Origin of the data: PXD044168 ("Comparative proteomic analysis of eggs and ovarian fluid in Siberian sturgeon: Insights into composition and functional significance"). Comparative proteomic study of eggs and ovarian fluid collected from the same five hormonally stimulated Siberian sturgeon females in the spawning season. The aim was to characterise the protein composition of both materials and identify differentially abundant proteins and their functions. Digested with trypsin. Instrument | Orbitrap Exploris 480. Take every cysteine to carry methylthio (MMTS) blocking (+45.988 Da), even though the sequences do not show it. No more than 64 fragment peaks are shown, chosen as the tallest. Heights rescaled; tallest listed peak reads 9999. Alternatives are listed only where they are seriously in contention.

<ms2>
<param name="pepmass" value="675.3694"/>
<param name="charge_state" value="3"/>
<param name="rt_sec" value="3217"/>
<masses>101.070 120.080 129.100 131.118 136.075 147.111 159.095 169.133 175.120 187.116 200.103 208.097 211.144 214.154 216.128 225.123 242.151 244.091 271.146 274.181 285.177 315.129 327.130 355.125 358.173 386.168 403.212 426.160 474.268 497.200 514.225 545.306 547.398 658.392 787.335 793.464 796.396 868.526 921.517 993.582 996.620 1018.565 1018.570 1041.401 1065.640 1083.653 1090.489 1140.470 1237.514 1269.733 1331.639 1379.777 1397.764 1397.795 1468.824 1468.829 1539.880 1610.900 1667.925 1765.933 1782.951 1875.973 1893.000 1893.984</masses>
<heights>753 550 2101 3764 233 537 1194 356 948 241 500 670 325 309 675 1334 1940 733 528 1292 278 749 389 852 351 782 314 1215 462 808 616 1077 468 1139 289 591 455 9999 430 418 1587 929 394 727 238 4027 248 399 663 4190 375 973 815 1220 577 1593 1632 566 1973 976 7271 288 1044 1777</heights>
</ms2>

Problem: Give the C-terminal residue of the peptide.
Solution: It is arginine (R).

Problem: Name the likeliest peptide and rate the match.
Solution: LQDGAAAQWSKPLLAAEVR
Confidence: 99%
Next best: none

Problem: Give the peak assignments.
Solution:
- y1, 175.120
- y4, 474.268
- y5, 545.306
- y6, 658.392
- y8, 868.526
- y9, 996.620
- y10, 1083.653
- y11, 1269.733
- y12, 1397.795
- y13, 1468.829
- y14, 1539.880
- y15, 1610.900
- y16, 1667.925
- y17, 1782.951
- b2, 242.151
- y10-H2O, 1065.640
- y12-H2O, 1379.777
- y17-NH3, 1765.933
- y18-H2O, 1893.000
- y18-NH3, 1893.984
- b2-NH3, 225.123
- a2, 214.154
- AQ internal, 200.103
- PL internal, 211.144
- DGAA internal, 315.129
- immonium Q, 101.070
- immonium W, 159.095

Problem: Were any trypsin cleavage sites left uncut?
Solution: There are none.

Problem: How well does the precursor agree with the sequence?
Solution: The calculated m/z equals 675.3690; accordingly, the error equals +0.6 ppm.

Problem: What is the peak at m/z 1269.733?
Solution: What appears at m/z 1269.733 is y11, namely the last 11 residues (WSKPLLAAEVR), charge 1+.